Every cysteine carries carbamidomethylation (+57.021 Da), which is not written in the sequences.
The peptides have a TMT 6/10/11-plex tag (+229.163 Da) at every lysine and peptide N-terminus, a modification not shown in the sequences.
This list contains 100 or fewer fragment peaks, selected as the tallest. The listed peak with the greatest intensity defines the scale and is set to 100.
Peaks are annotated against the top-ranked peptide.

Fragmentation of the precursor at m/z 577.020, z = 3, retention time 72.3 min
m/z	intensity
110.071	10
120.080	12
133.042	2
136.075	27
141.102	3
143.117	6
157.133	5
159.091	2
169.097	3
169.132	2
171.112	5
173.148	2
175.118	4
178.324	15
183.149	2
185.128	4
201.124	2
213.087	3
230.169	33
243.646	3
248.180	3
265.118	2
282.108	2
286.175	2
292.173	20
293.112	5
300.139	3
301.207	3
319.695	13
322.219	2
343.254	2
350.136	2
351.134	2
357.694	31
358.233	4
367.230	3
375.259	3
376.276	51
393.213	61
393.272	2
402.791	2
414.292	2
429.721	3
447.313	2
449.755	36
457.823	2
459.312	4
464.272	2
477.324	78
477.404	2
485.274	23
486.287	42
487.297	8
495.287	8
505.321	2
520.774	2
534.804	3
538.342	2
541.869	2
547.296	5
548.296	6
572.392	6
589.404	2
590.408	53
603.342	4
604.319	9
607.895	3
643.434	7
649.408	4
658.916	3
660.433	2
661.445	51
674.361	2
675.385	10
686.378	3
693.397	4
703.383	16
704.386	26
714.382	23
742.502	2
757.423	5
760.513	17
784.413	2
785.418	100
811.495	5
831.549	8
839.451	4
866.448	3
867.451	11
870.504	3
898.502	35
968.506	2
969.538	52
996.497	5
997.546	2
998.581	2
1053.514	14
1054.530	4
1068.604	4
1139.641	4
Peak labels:
mz,ion
376.276,y1
477.324,y2
590.408,y3
661.445,y4
760.513,y5
831.549,y6
358.233,b1
486.287,b2
714.382,b4
785.418,b5
898.502,b6
969.538,b7
1068.604,b8
1139.641,b9
459.312,y2-H2O
572.392,y3-H2O
643.434,y4-H2O
322.219,y4-H2O++
742.502,y5-H2O
757.423,a5
870.504,a6
143.117,int(AV-CO)
157.133,int(AL-CO)
171.112,int(AV)
185.128,int(AL)
286.175,int(ALT)
300.139,int(PMA)
230.169,whole tag
Likeliest peptide: QQPMALAVALTK, probability 99%
Elemental formula: C72[13C]8H139N17[15N]2O20S
Calculated mass: 1728.0374 Da
Explained intensity: 55%
Backbone bonds with an ion: 10 of 11
Protein: Lysosomal alpha-glucosidase (GAA, P10253)
Residues: 838-849
Taxon: Homo sapiens

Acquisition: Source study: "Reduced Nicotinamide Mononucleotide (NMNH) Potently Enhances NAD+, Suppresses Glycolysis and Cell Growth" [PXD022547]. Sample source (organism): Homo sapiens. Sample conditions: material: cultured cells. The peptides come from proteins digested with trypsin. Measured on Orbitrap Fusion Lumos (HCD).